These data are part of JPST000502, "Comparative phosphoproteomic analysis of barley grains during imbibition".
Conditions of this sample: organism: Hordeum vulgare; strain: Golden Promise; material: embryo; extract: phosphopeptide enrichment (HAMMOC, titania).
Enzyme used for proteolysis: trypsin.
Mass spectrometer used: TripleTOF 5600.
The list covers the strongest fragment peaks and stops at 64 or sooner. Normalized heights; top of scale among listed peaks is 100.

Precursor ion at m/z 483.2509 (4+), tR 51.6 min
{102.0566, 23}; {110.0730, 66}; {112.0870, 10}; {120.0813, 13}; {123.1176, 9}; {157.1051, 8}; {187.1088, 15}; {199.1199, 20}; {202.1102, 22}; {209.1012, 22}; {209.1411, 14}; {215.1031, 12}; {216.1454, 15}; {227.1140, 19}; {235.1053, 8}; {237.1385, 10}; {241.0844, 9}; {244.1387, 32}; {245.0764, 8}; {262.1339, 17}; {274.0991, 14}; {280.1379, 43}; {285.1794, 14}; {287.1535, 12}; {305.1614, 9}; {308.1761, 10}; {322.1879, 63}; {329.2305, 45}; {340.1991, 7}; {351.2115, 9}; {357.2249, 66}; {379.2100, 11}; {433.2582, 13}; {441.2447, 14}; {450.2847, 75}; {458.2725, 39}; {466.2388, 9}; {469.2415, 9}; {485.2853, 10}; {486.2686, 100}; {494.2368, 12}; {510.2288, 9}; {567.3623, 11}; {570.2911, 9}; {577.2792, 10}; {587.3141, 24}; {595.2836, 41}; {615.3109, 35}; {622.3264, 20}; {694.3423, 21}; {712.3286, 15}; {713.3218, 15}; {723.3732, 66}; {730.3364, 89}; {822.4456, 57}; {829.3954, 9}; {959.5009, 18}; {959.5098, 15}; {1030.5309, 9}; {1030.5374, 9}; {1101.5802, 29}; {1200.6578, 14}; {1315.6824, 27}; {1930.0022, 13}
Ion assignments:
ion	m/z
y3 +FRK	450.2847
y5 +GD	622.3264
y6 +T	723.3732
y7 +V	822.4456
y8 +H	959.5098
y9 +A	1030.5374
y10 +A	1101.5802
y11 +V	1200.6578
y12 +D	1315.6824
b2 +RS	244.1387
b3 +L	357.2249
b4 +E	486.2686
b5 +E	615.3109
b6 +D	730.3364
b7 +V	829.3954
b14^3	494.2368
y3-17	433.2582
b2-17	227.1140
b3-17	340.1991
b4-17	469.2415
b6-18	712.3286
b6-17	713.3218
a2	216.1454
a3	329.2305
a4	458.2725
a5	587.3141
internal DV-28	187.1088
internal AH	209.1012
internal DV	215.1031
internal ED	245.0764
internal AAH	280.1379
internal VAAH	379.2100
imm(E)	102.0566
imm(H)	110.0730
imm(R-17)	112.0870
imm(F)	120.0813
ID: RSLEEDVAAHVTGDFRK [almost certain]
Modified residues: none
Molecular formula: C82H132N26O28
Theoretical neutral mass: 1928.9704 Da
Error: +2.1 ppm
Intensity explained: 72%
Backbone bonds with an ion: 12 of 16
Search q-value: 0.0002